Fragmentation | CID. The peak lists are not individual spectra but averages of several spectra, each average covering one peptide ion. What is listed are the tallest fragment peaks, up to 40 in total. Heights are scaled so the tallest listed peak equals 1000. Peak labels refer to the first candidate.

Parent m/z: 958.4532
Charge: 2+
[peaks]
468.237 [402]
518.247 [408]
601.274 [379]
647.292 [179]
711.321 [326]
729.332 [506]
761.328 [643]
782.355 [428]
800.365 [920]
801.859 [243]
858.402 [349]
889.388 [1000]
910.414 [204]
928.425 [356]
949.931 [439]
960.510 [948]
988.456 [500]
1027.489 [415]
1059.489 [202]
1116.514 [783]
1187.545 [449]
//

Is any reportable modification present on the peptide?
No, none to report.

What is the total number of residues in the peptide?
Its length is 18 residues.

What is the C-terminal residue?
R, arginine.

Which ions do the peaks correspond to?
m/z 518.247: y(4)+
m/z 647.292: y(5)+
m/z 761.328: y(6)+
m/z 889.388: y(7)+
m/z 988.456: y(8)+
m/z 1059.489: y(9)+
m/z 1116.514: y(10)+
m/z 1187.545: y(11)+
m/z 801.859: y(15)++
m/z 858.402: y(16)++
m/z 601.274: b(6)+
m/z 729.332: b(7)+
m/z 800.365: b(8)+
m/z 928.425: b(10)+
m/z 1027.489: b(11)+
m/z 468.237: b(5)-H2O+
m/z 711.321: b(7)-H2O+
m/z 782.355: b(8)-H2O+
m/z 910.414: b(10)-H2O+
m/z 949.931: parent-NH3++

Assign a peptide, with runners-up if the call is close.
1. EALTADQAGAVQNEVEDR [very high]

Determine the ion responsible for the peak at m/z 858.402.
The signal at m/z 858.402 is annotated y(16)++: the last 16 residues (LTADQAGAVQNEVEDR), charge 2+.